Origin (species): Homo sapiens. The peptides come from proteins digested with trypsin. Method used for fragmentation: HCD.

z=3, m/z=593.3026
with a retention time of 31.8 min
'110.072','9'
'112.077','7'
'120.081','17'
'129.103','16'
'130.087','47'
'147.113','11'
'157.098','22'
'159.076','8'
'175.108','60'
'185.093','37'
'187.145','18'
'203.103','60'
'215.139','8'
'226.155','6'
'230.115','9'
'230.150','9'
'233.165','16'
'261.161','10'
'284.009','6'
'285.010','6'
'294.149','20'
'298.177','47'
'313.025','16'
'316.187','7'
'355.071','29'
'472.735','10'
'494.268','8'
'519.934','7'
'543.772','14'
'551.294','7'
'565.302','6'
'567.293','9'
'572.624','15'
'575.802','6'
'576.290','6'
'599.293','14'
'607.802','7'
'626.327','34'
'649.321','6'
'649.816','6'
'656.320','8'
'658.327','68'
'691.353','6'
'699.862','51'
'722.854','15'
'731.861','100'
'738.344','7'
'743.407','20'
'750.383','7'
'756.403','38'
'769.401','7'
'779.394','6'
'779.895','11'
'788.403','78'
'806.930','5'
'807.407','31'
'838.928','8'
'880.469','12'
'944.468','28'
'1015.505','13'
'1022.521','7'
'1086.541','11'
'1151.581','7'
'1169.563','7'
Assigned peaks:
m/z 147.113: y1+ +K
m/z 294.149: y2+ +M(ox)
m/z 494.268: y4+ +SL
m/z 565.302: y5+ +A
m/z 750.383: y7+ +GQ
m/z 807.407: y8+ +G
m/z 944.468: y9+ +H
m/z 472.735: y9++
m/z 1015.505: y10+ +A
m/z 1086.541: y11+ +A
m/z 543.772: y11++
m/z 607.802: y12++ +Q
m/z 658.327: y13++ +T
m/z 731.861: y14++ +F
m/z 788.403: y15++ +L
m/z 838.928: y16++ +T
m/z 203.103: b2+ +TT
m/z 316.187: b3+ +L
m/z 129.103: y1-H2O+
m/z 130.087: y1-NH3+
m/z 230.150: y2-CH4SO+
m/z 743.407: y8-CH4SO+
m/z 880.469: y9-CH4SO+
m/z 575.802: y12-CH4SO++
m/z 599.293: y12-NH3++
m/z 626.327: y13-CH4SO++
m/z 649.321: y13-H2O++
m/z 649.816: y13-NH3++
m/z 699.862: y14-CH4SO++
m/z 722.854: y14-H2O++
m/z 756.403: y15-CH4SO++
m/z 779.394: y15-H2O++
m/z 779.895: y15-NH3++
m/z 806.930: y16-CH4SO++
m/z 185.093: b2-H2O+
m/z 298.177: b3-H2O+
m/z 175.108: a2+
m/z 159.076: internal AS
m/z 187.145: internal TL-CO
m/z 215.139: internal TL
m/z 230.115: internal TQ
m/z 233.165: internal LF-CO
m/z 261.161: internal LF
m/z 110.072: immonium H
m/z 120.081: immonium F
Assignment: TTLFTQAAHGGQASLM(ox)K (99%)
Modifications: oxidation on M16
Precursor error: +1.7 ppm
Share of listed intensity explained: 85%
Organism: Homo sapiens
Order not shown by the fragments: G11-Q12, S14-L15